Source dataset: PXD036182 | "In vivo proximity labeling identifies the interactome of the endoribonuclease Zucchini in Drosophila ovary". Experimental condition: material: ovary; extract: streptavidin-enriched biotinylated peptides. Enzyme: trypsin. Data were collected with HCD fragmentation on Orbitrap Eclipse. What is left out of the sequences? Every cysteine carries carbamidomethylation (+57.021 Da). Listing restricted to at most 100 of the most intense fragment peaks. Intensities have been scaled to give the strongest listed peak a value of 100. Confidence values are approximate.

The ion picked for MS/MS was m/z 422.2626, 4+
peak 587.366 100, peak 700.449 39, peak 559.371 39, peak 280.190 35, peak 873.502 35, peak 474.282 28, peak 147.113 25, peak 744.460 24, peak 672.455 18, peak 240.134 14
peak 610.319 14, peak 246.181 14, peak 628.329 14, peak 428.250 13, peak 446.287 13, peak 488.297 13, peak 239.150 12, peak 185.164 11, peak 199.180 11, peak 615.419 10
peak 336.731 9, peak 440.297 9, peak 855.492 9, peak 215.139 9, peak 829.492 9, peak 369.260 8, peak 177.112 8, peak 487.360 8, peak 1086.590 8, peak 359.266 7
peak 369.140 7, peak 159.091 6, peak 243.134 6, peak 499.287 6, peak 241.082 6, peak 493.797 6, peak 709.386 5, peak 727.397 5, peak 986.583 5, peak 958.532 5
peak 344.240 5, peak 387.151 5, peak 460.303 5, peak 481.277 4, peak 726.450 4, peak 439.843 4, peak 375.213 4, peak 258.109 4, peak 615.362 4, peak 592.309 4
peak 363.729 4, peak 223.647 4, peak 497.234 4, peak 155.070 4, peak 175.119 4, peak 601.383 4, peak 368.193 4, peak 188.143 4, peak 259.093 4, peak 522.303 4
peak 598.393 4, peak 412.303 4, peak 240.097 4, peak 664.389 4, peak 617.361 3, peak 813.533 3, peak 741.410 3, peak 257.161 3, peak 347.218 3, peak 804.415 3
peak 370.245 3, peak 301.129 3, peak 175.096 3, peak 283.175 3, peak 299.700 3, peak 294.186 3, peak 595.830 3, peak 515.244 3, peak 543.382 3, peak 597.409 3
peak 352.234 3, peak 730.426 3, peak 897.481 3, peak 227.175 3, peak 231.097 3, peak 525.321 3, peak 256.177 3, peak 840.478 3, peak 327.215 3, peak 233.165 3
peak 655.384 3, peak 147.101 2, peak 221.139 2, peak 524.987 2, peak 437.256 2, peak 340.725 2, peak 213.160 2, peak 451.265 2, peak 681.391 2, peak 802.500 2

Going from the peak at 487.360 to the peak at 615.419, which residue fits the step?
The separation is 128.059, consistent with glutamine (Q) at residue mass 128.059.

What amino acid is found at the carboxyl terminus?
Lysine (K)

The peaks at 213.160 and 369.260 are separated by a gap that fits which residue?
gap=156.100; residue=arginine (R); residue mass=156.101

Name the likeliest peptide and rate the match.
#1 IVRAFLIEEQKIVK (0.99)

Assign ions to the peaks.
587.366,b5
700.449,b6
559.371,a5
873.502,y7
474.282,int(VRAF)
147.113,y1
744.460,y6
672.455,a6
246.181,y2
428.250,y7-H2O^2
488.297,int(RAFL)
185.164,a2
199.180,int(LI-CO)
615.419,y5
440.297,b4
855.492,y7-H2O
215.139,int(IE-CO)
369.260,b3
487.360,y4
359.266,y3
369.140,int(EEQ-H2O)
243.134,int(IE)
499.287,int(EQKI)
241.082,int(EE-H2O)
493.797,y8^2
986.583,y8
387.151,int(EEQ)
726.450,y6-H2O
375.213,int(RAF)
258.109,int(EQ)
615.362,y10-NH3^2
363.729,y6-H2O^2
259.093,int(EE)
598.393,y5-NH3
412.303,a4
240.097,int(EQ-H2O)
664.389,b11^2
813.533,b7
257.161,int(QK)
370.245,int(QKI)
299.700,y5-NH3^2
294.186,b5^2
515.244,int(EEQK)
352.234,b3-NH3
227.175,int(LI)
231.097,int(EE-CO)
525.321,y13^3 isotope
256.177,int(VR)
327.215,int(VRA)
655.384,b11-H2O^2
524.987,y13^3
437.256,y7^2
213.160,b2

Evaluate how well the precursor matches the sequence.
Calculated m/z 422.2633 implies an error of -1.6 ppm.

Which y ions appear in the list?
y1, y2, y3, y4, y5, y6, y7, y8 and y13.

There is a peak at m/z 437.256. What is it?
The ion at m/z 437.256 is y7^2, corresponding to the last 7 residues (EEQKIVK), charge 2+.